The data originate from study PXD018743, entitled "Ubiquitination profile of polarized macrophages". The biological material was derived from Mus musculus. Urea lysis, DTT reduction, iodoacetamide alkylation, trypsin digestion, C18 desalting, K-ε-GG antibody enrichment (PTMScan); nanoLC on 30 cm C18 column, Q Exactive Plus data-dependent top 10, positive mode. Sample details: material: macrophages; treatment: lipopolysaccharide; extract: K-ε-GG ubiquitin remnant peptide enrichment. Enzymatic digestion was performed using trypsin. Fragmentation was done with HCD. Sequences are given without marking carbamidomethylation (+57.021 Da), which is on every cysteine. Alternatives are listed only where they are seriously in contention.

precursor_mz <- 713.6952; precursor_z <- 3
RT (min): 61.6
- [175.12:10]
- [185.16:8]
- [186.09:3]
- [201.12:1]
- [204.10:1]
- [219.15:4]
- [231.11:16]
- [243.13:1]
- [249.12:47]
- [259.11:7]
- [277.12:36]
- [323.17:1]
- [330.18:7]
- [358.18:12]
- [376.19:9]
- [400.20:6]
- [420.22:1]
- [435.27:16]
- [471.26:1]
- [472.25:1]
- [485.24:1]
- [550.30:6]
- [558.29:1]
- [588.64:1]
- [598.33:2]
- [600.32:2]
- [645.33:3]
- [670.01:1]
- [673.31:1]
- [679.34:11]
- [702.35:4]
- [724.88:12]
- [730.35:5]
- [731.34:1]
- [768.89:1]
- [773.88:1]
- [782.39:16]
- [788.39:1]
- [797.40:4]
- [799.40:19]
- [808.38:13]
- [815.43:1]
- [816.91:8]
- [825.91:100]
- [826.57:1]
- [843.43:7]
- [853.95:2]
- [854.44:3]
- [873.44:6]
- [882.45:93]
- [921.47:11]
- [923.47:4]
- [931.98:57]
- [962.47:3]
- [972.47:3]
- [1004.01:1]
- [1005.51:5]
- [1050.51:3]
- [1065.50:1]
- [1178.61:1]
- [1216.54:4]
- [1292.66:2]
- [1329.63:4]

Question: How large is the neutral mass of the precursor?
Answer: Neutral mass = 3 × (m/z − 1.00728) = 2138.064 Da.

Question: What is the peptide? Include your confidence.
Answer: EFVISDRK(+114.04)ELEEDFIR
How sure: 99%

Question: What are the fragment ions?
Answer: [(825.91, "y12++"), (882.45, "y13++"), (931.98, "y14++"), (249.12, "a2+"), (277.12, "b2+"), (435.27, "y3+"), (782.39, "y11++"), (808.38, "y6+"), (358.18, "b3-H2O+"), (724.88, "y10++"), (921.47, "y7+"), (679.34, "y5+"), (175.12, "y1+"), (376.19, "b3+"), (816.91, "y12-H2O++"), (259.11, "b2-H2O+"), (550.30, "y4+"), (873.44, "y13-H2O++"), (1005.51, "y15++"), (923.47, "y14-NH3++"), (1050.51, "y8+"), (1292.66, "y9+"), (243.13, "int EL"), (201.12, "int IS"), (471.26, "b4-H2O+"), (588.64, "y13+++"), (773.88, "y11-NH3++"), (673.31, "b6-H2O+"), (472.25, "int ISDR"), (558.29, "b5-H2O+")]